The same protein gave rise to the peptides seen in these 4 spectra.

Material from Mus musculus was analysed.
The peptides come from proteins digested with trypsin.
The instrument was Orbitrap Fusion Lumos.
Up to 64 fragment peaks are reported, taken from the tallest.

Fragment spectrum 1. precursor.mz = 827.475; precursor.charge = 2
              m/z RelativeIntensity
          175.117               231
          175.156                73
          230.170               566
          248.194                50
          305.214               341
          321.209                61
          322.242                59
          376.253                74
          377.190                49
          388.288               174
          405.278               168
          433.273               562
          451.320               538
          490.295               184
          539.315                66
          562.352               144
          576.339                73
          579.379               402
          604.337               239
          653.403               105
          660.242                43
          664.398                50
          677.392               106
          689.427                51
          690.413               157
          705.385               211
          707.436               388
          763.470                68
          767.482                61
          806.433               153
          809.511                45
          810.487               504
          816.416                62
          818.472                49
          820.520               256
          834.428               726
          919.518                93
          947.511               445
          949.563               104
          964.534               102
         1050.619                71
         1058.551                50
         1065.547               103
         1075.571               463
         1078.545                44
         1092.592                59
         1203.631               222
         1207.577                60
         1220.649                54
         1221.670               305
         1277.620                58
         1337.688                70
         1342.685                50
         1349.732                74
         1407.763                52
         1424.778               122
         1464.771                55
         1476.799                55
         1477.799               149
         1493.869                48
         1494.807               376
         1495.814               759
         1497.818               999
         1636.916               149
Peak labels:
| m/z | ion |
|---|---|
| 451.320 | y1 +K(+304.21) |
| 579.379 | y2 +Q |
| 707.436 | y3 +Q |
| 820.520 | y4 +L |
| 949.563 | y5 +E |
| 576.339 | b2 +(+304.21)-DR |
| 705.385 | b3 +E |
| 834.428 | b4 +E |
| 947.511 | b5 +L |
| 1075.571 | b6 +Q |
| 1203.631 | b7 +Q |
| 562.352 | y2-NH3 |
| 689.427 | y3-H2O |
| 690.413 | y3-NH3 |
| 816.416 | b4-H2O |
| 1058.551 | b6-NH3 |
| 677.392 | a3 |
| 806.433 | a4 |
| 919.518 | a5 |
| 818.472 | precursor-H2O 2+ |
| 305.214 | tag ion |
Top hit: (+304.21)-DREELQQK(+304.21)
P(correct): 0.98

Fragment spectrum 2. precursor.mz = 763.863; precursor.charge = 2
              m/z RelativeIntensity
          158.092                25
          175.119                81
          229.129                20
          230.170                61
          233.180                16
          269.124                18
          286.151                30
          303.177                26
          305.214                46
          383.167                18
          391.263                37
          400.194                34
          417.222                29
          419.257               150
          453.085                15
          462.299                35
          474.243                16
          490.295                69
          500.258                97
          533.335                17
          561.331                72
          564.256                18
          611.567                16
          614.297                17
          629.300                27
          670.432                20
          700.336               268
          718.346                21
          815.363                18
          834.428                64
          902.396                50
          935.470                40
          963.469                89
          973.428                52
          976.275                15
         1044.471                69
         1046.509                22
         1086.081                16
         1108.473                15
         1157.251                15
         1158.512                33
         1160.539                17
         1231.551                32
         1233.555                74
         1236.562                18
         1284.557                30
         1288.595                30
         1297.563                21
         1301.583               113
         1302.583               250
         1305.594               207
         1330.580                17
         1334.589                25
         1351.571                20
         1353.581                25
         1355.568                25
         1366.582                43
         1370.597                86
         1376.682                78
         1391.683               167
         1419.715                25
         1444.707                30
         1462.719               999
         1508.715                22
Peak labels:
| m/z | ion |
|---|---|
| 175.119 | y1 +R |
| 303.177 | y2 +Q |
| 417.222 | y3 +N |
| 564.256 | y4 +M(+15.99) |
| 1108.473 | y10 |
| 419.257 | b1 +(+304.21)-N |
| 490.295 | b2 +A |
| 561.331 | b3 +A |
| 834.428 | b6 +SDA |
| 963.469 | b7 +E |
| 158.092 | y1-NH3 |
| 286.151 | y2-NH3 |
| 400.194 | y3-NH3 |
| 500.258 | y4-CH4SO |
| 629.300 | y5-CH4SO |
| 700.336 | y6-CH4SO |
| 815.363 | y7-CH4SO |
| 902.396 | y8-CH4SO |
| 973.428 | y9-CH4SO |
| 1044.471 | y10-CH4SO |
| 1046.509 | b8-CH4SO |
| 1334.589 | b10-H2O |
| 391.263 | a1 |
| 462.299 | a2 |
| 533.335 | a3 |
| 935.470 | a7 |
| 305.214 | tag ion |
Top hit: (+304.21)-NAASDAEM(+15.99)NQR
P(correct): 0.99

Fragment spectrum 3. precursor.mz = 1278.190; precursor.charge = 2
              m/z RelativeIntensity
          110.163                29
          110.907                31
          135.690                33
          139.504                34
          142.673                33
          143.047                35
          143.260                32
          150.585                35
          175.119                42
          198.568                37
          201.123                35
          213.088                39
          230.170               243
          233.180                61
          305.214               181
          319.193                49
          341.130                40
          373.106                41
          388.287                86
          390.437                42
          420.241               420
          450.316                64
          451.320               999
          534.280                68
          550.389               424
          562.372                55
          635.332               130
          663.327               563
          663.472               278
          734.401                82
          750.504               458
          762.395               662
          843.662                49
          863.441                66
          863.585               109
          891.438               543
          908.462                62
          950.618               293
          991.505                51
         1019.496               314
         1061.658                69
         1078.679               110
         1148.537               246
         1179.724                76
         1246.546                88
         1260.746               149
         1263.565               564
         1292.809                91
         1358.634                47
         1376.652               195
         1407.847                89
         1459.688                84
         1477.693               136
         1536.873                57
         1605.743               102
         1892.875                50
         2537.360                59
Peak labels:
| m/z | ion |
|---|---|
| 451.320 | y1 +K(+304.21) |
| 550.389 | y2 +V |
| 663.472 | y3 +L |
| 750.504 | y4 +S |
| 863.585 | y5 +L |
| 950.618 | y6 +S |
| 1078.679 | y7 +Q |
| 1179.724 | y8 +T |
| 1292.809 | y9 +L |
| 1407.847 | y10 +D |
| 1536.873 | y11 +E |
| 420.241 | b1 +(+304.21)-D |
| 534.280 | b2 +N |
| 663.327 | b3 +E |
| 762.395 | b4 +V |
| 891.438 | b5 +E |
| 1019.496 | b6 +Q |
| 1148.537 | b7 +E |
| 1263.565 | b8 +D |
| 1376.652 | b9 +L |
| 1477.693 | b10 +T |
| 1605.743 | b11 +Q |
| 1061.658 | y7-NH3 |
| 1246.546 | b8-NH3 |
| 1358.634 | b9-H2O |
| 1459.688 | b10-H2O |
| 635.332 | a3 |
| 734.401 | a4 |
| 863.441 | a5 |
| 991.505 | a6 |
| 201.123 | int. SL |
| 305.214 | tag ion |
Top hit: (+304.21)-DNEVEQEDLTQSLSLVK(+304.21)
P(correct): 0.99

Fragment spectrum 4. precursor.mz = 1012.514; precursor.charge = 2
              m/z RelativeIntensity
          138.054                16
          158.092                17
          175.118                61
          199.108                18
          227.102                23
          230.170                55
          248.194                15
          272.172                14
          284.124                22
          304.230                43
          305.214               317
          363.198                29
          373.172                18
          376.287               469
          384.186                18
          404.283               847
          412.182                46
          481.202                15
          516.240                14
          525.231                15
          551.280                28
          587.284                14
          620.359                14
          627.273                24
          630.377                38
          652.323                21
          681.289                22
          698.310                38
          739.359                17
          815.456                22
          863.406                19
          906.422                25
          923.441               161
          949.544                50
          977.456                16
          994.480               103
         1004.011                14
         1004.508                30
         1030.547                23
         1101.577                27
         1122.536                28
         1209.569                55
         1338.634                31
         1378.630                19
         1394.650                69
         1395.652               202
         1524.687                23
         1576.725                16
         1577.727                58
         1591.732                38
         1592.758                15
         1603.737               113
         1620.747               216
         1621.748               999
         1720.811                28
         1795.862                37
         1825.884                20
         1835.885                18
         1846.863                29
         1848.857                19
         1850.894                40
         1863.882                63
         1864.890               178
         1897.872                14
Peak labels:
| m/z | ion |
|---|---|
| 175.118 | y1 +R |
| 363.198 | y3 +ST |
| 551.280 | y5 +ST |
| 652.323 | y6 +T |
| 739.359 | y7 +S |
| 923.441 | y9 +PS |
| 994.480 | y10 +A |
| 1122.536 | y11 +Q |
| 1209.569 | y12 +S |
| 1394.650 | y14 +GQ |
| 1620.747 | y16 +PE |
| 404.283 | b1 +(+304.21)-V |
| 630.377 | b3 +PE |
| 815.456 | b5 +GQ |
| 1030.547 | b7 +SQ |
| 1101.577 | b8 +A |
| 158.092 | y1-NH3 |
| 906.422 | y9-NH3 |
| 977.456 | y10-NH3 |
| 376.287 | a1 |
| 199.108 | int. PE-CO |
| 227.102 | int. PE |
| 284.124 | int. PEG |
| 373.172 | int. PSST |
| 384.186 | int. SQAP |
| 412.182 | int. PEGQ |
| 627.273 | int. PEGQSQ |
| 305.214 | tag ion |
Top hit: (+304.21)-VPEGQSQAPSSTSTSTR
P(correct): 0.99

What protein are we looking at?
A-kinase anchor protein 13 (Akap13, E9Q394).